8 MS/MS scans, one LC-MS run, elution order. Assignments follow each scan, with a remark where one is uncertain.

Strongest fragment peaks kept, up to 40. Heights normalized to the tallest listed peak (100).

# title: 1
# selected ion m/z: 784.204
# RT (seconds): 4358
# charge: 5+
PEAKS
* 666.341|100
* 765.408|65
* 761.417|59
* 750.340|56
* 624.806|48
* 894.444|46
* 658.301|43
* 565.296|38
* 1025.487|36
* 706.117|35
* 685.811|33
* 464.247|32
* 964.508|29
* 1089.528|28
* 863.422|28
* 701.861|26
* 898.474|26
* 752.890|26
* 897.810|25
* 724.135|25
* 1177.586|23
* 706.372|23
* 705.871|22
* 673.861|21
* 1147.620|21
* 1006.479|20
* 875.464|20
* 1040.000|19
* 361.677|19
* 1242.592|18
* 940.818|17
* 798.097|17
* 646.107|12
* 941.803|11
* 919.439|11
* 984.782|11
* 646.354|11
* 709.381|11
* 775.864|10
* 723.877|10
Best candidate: TYKTDRPVNSAALSPIKDHVVVGGGQEAMEVTTTSTR picked at isotope +1
Confidence: 90%
Molecular formula: C166H275N49O58S | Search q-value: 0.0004 | Order not fixed by the main ion series: T1-L13, P15-V22, G23-Q26, T34-R37
Fragment ions:
464.247  y4
565.296  y5
666.341  y6
765.408  y7
894.444  y8
1025.487  y9
709.381  b13^2
752.890  b14^2
798.097  b22^3
897.810  b26^3
940.818  b27^3
964.508  b28^3

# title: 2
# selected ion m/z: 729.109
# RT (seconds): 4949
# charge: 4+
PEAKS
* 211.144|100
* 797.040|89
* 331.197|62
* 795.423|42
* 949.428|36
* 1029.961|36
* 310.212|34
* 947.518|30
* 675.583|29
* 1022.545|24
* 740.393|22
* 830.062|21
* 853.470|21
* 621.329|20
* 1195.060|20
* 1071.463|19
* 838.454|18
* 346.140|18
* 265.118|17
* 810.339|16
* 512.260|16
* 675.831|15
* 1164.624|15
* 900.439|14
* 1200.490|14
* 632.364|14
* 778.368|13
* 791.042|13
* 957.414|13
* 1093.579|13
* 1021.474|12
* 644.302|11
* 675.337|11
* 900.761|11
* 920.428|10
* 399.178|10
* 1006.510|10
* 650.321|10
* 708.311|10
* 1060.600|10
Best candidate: DVPLVPTDHVFHVMAC(cam)YNKDKDPSK picked at isotope +1
Confidence: 60%
Other candidates: none of these (40%)
Fragment ions:
331.197  y3
778.368  y13^2
920.428  y15^2
1195.060  y20^2
797.040  y20^3
830.062  y21^3
675.337  y23^4
310.212  internal VPL
675.583  y23^4 13C
675.831  y23^4 13C2

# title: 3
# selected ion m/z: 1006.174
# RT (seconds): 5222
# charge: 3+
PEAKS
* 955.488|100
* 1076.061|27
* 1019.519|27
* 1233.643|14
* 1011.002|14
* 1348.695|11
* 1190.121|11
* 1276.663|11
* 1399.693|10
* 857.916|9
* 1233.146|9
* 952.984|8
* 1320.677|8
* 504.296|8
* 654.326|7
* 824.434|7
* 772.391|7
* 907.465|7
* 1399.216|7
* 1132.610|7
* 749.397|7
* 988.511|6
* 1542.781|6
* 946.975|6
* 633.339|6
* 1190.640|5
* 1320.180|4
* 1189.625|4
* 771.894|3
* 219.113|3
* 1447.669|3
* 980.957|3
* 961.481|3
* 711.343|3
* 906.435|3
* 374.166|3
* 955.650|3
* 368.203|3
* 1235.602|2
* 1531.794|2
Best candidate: FATGSSSNLLQPGGRPPLSELNSQETTAR picked at isotope +1
Confidence: 90%
Molecular formula: C127H207N39O46 | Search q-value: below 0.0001 | Order not fixed by the main ion series: F1-A2, T3-G4, L10-Q11, P12-R15, S19-E20, N22-R29
Fragment ions:
906.435  y8
1019.519  y9
1235.602  y11
1348.695  y12
1542.781  y14
771.894  y14^2
955.488  y18^2
1076.061  y20^2
1132.610  y21^2
1189.625  y22^2
1233.146  y23^2
1276.663  y24^2
1320.180  y25^2
1399.216  y27^2
219.113  b2
946.975  y18-NH3^2
1011.002  y19-NH3^2
961.481  b10-NH3
368.203  internal PGGR
772.391  y14^2 13C
1190.121  y22^2 13C
1233.643  y23^2 13C
1320.677  y25^2 13C

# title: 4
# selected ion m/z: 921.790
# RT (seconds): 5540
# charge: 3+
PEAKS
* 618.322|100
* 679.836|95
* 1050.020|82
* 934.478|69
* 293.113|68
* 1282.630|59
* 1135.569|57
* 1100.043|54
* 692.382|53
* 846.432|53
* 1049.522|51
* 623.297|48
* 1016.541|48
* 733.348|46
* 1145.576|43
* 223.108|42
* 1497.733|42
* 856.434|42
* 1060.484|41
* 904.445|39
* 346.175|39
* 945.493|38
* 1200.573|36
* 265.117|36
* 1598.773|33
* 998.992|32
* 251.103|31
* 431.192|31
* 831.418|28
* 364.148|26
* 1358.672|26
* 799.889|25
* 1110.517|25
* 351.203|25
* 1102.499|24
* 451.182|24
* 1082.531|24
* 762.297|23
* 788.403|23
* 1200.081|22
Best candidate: LSYEATTEGVLTSQHEAVIDSQIDR picked at isotope +1
Confidence: 99%
Molecular formula: C117H188N32O45 | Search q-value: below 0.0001 | Order not fixed by the main ion series: L1-Y3, G9-V10, S13-Q14, S21-R25
Fragment ions:
618.322  y5
733.348  y6
846.432  y7
945.493  y8
1016.541  y9
1145.576  y10
1282.630  y11
1497.733  y13
1598.773  y14
799.889  y14^2
856.434  y15^2
934.478  y17^2
998.992  y18^2
1049.522  y19^2
1100.043  y20^2
1135.569  y21^2
1200.081  y22^2
346.175  b3-H2O
223.108  internal SY-CO
251.103  internal SY
265.117  internal YE-CO
293.113  internal YE
364.148  internal YEA
451.182  internal SYEA
1050.020  y19^2 13C
1200.573  y22^2 13C

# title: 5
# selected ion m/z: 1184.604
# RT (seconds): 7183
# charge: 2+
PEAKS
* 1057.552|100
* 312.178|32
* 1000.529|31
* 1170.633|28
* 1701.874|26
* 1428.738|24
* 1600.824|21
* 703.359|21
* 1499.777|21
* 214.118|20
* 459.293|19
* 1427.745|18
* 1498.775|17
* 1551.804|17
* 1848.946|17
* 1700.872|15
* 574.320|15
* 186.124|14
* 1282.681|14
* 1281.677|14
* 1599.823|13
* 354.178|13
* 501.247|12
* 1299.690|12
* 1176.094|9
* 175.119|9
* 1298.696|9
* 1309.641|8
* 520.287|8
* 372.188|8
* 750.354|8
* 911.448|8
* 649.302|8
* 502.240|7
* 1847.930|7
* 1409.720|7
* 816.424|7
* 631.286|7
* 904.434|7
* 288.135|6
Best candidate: GLSVSLSGDPQKDIIMWLDHR picked at isotope +1
Confidence: 60%
Other candidates: none of these (40%)
Fragment ions:
175.119  y1
312.178  y2
1551.804  y12
816.424  b9

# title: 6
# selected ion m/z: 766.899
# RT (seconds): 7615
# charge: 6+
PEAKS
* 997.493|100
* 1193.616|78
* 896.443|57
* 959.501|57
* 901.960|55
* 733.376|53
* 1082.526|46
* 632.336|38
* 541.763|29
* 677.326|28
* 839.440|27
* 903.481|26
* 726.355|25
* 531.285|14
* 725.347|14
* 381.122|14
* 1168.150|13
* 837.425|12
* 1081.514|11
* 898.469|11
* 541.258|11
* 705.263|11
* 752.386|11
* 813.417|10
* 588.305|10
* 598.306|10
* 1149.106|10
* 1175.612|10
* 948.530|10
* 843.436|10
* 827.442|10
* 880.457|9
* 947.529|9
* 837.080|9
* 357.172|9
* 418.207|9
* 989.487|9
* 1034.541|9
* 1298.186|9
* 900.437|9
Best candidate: GILNLVQISPRTKHENSVFTVMENTLVGYC(cam)PVTYTTLNER picked at isotope +2
Confidence: 25%
Other candidates: GILN(deam)LVQISPRTKHENSVFTVMENTLVGYC(cam)PVTYTTLNER picked at isotope +1 (15%); GILNLVQISPRTKHEN(deam)SVFTVMENTLVGYC(cam)PVTYTTLNER picked at isotope +1 (15%); none of these (45%)
Fragment ions (top candidate):
418.207  y3
531.285  y4
632.336  y5
733.376  y6
896.443  y7
997.493  y8
1193.616  y10
677.326  y11^2
903.481  b24^3
1175.612  y10-H2O
588.305  y10-H2O^2
381.122  internal GYC(cam)

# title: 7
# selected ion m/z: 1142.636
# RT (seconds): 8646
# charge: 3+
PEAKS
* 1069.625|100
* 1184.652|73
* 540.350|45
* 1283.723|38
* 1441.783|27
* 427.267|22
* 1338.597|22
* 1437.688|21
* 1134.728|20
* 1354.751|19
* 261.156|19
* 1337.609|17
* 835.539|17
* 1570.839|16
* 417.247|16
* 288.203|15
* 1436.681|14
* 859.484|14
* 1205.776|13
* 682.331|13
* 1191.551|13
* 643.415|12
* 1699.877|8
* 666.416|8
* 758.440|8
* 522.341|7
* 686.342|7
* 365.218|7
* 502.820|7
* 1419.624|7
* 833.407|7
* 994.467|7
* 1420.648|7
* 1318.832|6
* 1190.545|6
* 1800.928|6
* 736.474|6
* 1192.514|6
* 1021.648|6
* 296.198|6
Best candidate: LANKIPVVSVIAIM(ox)GTTEESAVDPLTDILELR picked at isotope +2
Confidence: 90%
Molecular formula: C151H259N37O50S | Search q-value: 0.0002 | Order not fixed by the main ion series: L1-K4, P6-V7, S9-V10, I13-T16, P24-L25, L31-R32
Fragment ions:
288.203  y2
417.247  y3
643.415  y5
758.440  y6
859.484  y7
1069.625  y9
1184.652  y10
1283.723  y11
1354.751  y12
1441.783  y13
1570.839  y14
1699.877  y15
1800.928  y16
427.267  b4
540.350  b5
736.474  b7
835.539  b8
1021.648  b10
1134.728  b11
1205.776  b12
522.341  b5-H2O
296.198  internal PVV

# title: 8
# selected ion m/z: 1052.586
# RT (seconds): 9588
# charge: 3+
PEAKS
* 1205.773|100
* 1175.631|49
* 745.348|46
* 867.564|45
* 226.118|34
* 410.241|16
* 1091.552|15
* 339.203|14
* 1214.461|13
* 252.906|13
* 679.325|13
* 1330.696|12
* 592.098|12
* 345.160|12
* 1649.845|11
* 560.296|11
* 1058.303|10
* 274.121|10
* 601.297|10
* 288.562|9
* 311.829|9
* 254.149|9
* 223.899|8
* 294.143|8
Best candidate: C(cam)IAWNGYIIPVGFASGEIPQIPANILLVK picked at isotope +2
Confidence: 60%
Other candidates: none of these (40%)
Fragment ions:
867.564  y8
1205.773  y11
274.121  b2
345.160  b3
1091.552  b9
1649.845  b15
339.203  internal IPQ
410.241  internal QIPA

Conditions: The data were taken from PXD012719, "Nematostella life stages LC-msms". Taxon: Nematostella vectensis. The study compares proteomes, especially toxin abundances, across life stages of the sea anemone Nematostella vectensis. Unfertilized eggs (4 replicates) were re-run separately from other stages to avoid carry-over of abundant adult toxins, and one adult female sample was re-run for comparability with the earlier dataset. Cleaved with trypsin. The mass spectrometer used was Q Exactive, with HCD as the fragmentation method.